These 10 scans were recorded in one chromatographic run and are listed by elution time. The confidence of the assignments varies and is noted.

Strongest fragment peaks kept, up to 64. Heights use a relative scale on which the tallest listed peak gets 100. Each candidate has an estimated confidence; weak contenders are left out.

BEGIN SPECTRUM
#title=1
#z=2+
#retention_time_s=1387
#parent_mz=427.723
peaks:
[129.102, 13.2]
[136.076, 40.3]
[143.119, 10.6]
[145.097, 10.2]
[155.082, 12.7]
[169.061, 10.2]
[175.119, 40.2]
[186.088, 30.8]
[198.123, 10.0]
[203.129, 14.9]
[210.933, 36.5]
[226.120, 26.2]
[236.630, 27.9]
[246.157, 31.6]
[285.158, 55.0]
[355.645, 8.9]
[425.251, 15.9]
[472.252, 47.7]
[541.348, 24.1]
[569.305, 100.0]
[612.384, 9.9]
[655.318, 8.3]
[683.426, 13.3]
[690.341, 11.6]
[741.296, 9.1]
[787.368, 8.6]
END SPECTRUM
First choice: DGLPPEAR, 75%
Precursor neutral mass: 853.431 Da
What each peak is:
ion	m/z
y1	175.119
y4^2+	236.630
y2	246.157
y5^2+	285.158
y4	472.252
y5	569.305

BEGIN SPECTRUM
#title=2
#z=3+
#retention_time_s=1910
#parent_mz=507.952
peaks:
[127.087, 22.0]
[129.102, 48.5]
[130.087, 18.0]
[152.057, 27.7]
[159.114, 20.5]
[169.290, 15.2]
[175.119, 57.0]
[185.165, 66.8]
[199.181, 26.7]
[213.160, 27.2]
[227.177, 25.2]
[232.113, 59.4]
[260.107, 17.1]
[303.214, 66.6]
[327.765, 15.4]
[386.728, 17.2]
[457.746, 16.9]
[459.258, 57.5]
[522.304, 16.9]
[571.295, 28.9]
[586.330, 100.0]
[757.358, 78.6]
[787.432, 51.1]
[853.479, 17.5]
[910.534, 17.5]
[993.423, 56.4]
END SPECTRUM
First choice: IVVADNGPGIPADKR, 90%
Modified residues: none
Formula: C66H112N20O21
Bond coverage: 4 of 14
Precursor neutral mass: 1520.834 Da
What each peak is:
ion	m/z
y1	175.119
a2	185.165
b2	213.160
y2	303.214
y5	586.330

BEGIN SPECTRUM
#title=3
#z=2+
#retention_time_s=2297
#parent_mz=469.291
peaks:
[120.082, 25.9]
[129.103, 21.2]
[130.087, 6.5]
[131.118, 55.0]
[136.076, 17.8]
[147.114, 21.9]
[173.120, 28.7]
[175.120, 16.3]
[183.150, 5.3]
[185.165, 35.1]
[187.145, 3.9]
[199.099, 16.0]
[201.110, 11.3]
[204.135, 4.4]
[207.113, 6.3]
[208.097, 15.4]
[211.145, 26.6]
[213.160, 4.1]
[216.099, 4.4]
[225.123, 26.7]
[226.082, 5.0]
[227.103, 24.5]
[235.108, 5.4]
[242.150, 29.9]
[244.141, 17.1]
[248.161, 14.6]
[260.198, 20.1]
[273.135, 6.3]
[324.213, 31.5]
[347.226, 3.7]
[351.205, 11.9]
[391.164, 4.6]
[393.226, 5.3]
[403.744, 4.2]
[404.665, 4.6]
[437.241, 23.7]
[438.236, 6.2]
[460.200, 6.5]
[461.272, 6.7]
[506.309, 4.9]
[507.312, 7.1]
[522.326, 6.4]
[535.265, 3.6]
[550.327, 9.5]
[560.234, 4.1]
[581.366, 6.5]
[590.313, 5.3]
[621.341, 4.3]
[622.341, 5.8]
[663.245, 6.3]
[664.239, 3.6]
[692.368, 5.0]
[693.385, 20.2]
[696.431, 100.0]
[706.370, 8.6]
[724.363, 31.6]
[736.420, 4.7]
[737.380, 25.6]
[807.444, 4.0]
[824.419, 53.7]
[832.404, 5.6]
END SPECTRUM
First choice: no reliable match
Precursor neutral mass: 936.567 Da

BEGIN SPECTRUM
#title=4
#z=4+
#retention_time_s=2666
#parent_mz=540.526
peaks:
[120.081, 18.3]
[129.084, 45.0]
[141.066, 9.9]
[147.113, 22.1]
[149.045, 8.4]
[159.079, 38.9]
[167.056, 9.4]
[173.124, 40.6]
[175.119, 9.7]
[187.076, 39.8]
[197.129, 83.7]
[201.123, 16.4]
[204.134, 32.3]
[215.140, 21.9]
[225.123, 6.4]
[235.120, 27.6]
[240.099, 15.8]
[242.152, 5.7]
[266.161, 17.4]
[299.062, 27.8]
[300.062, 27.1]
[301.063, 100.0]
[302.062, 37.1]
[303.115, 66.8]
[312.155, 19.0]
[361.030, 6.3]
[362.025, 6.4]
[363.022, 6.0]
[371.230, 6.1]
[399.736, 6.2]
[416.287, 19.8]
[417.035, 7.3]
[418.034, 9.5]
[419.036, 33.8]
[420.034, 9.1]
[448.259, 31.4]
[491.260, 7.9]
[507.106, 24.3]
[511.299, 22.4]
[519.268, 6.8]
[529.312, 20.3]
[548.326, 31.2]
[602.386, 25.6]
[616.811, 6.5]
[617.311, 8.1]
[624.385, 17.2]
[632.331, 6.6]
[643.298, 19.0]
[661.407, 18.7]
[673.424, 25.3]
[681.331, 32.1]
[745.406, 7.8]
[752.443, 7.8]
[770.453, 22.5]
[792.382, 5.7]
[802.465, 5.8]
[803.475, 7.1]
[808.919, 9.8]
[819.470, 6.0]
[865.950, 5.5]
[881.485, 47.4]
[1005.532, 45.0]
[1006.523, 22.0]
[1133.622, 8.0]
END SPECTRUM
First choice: EIDANAFQHKPYLDEQIK, 90%
Modified residues: none
Formula: C97H147N25O31
Bond coverage: 7 of 17
Precursor neutral mass: 2158.075 Da
What each peak is:
ion	m/z
imm. F	120.081
y1	147.113
a2	215.140
b2-H2O	225.123
y3-NH3	371.230
b11-H2O^2+	617.311
y5	632.331
y6	745.406
y13^2+	808.919
y14^2+	865.950
y8	1005.532
y17-H2O^2+	1006.523
y9	1133.622
Probable second peptide in the scan: QITTNAGEEASVIVGK, 3+, precursor 539.62. Ions: y2 204.134, b2 242.152, y4 416.287, y6 602.386, y7 673.424, y8 802.465

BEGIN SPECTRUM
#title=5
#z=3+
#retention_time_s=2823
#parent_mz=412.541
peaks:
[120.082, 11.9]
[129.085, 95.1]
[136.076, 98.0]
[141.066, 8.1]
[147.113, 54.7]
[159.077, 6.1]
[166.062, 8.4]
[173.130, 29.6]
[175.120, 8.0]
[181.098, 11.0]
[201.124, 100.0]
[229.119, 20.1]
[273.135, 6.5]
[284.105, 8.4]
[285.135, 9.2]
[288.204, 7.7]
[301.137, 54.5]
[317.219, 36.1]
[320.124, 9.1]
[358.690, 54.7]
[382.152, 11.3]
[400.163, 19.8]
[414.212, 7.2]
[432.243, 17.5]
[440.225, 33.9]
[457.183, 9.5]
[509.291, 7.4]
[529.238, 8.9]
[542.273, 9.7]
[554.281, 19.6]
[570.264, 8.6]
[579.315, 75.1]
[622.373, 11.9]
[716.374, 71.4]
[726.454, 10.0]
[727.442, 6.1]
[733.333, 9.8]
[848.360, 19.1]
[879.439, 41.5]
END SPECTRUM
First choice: GADLYHFDGLK, 99%
Modified residues: none
Formula: C57H82N14O17
Bond coverage: 7 of 10
Precursor neutral mass: 1234.601 Da
What each peak is:
ion	m/z
imm. F	120.082
imm. Y	136.076
y1	147.113
internal-DL-CO	201.124
internal-DL	229.119
internal-HF	285.135
y3	317.219
internal-FDG	320.124
y6^2+	358.690
internal-HFD	400.163
internal-LYH	414.212
y4	432.243
y7^2+	440.225
internal-HFDG	457.183
internal-DLYH	529.238
y9^2+	554.281
y5	579.315
y6	716.374
y7	879.439

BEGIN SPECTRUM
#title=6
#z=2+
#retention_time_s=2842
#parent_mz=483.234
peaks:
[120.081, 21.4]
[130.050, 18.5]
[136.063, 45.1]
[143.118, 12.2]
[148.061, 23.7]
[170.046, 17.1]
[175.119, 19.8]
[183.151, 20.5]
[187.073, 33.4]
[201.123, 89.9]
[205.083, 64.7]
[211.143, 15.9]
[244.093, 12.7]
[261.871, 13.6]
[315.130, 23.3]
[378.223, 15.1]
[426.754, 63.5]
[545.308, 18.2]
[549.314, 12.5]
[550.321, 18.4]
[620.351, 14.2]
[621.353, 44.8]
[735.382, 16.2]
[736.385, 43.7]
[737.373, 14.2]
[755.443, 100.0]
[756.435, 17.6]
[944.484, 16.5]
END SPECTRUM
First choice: ADQIYGLGE, 70%
Precursor neutral mass: 964.453 Da
What each peak is:
ion	m/z
y1-H2O	130.050
y1	148.061
b2	187.073
y2	205.083
b3	315.130

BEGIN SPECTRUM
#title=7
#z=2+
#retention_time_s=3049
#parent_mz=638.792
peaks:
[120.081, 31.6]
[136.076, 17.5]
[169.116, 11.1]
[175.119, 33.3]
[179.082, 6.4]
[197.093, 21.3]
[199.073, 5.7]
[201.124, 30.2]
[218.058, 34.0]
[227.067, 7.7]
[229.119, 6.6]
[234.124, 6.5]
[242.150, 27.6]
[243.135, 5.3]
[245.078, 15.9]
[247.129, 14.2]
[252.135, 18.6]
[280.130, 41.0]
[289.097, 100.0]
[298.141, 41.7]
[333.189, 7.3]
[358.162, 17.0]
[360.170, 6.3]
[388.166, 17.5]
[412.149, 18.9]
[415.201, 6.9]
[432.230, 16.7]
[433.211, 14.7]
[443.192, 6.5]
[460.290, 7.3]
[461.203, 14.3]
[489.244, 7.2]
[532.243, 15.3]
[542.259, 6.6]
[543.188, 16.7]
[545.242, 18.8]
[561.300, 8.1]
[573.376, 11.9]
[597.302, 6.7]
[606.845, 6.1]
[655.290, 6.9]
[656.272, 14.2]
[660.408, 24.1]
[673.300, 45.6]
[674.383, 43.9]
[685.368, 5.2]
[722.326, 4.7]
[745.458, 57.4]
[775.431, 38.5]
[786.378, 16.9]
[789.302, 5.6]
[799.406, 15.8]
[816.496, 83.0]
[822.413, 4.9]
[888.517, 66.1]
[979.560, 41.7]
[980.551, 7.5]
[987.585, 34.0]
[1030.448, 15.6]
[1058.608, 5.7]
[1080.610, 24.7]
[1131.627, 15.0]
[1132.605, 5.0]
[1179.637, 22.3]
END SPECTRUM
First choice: IQGGGEMIEDID, 85%
Modified residues: none
Formula: C52H85N13O22S
Bond coverage: 5 of 11
Precursor neutral mass: 1275.569 Da
What each peak is:
ion	m/z
y2-H2O	229.119
b2	242.150
y2	247.129
b6	542.259
b7-H2O	655.290
b7-NH3	656.272
b7	673.300
b8	786.378
b10	1030.448

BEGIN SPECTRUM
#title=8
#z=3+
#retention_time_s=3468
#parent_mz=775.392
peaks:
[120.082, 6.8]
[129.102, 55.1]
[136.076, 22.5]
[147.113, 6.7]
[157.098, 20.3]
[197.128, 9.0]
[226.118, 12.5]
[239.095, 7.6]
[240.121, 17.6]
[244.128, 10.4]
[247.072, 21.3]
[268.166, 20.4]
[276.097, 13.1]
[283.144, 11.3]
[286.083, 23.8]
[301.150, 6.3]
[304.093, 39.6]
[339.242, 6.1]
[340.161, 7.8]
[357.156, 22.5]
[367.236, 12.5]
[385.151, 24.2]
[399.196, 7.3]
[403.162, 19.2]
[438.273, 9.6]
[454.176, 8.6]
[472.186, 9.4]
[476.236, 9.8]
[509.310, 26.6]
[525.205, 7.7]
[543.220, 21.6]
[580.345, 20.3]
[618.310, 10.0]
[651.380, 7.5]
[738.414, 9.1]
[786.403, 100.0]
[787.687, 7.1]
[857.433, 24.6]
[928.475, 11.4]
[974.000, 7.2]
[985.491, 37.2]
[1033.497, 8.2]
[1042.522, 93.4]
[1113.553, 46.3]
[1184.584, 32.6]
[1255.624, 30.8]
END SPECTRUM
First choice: not identified
Precursor neutral mass: 2323.154 Da

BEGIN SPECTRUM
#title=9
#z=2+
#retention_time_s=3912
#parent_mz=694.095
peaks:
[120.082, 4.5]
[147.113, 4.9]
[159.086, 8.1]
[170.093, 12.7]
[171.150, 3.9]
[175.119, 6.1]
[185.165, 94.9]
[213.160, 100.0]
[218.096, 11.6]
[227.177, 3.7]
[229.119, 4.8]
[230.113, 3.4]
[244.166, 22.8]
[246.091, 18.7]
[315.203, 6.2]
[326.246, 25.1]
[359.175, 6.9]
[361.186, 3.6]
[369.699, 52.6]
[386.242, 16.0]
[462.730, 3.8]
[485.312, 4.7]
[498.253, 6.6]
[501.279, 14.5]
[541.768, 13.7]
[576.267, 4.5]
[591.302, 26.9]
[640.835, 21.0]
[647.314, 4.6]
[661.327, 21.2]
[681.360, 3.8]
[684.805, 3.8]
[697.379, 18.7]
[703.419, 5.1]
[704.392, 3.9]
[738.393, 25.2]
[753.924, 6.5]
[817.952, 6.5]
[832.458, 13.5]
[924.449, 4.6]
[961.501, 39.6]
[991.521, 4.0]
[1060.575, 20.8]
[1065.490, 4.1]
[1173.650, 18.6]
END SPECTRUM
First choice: unidentified
Precursor neutral mass: 1386.175 Da

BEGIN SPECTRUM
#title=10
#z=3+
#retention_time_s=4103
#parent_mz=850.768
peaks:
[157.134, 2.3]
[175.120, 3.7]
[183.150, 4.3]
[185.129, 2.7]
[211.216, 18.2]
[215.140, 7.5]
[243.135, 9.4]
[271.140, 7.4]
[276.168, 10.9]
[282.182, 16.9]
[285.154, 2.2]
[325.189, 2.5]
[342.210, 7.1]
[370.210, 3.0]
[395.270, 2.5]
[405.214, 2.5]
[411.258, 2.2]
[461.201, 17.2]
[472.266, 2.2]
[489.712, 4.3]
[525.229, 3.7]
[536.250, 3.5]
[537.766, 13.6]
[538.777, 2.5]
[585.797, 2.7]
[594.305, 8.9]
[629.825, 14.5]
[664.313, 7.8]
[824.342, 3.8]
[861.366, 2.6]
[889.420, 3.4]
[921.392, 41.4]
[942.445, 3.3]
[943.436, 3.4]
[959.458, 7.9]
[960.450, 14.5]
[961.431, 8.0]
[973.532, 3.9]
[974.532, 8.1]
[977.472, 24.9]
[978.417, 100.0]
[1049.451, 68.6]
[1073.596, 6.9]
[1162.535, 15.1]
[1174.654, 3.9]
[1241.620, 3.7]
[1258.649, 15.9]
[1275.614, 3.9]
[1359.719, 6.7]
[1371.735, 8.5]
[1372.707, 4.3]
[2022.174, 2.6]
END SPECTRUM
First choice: unknown
Precursor neutral mass: 2549.282 Da

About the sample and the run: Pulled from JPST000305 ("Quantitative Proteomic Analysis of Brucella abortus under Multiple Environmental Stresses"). The material is from Brucella abortus. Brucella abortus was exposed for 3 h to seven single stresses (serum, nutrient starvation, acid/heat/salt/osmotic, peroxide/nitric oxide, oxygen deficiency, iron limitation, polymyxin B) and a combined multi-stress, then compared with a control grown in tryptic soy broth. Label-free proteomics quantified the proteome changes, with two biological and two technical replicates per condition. Conditions of this sample: strain: 104-M; material: cells. Digestion was done with trypsin. Measured on Q Exactive.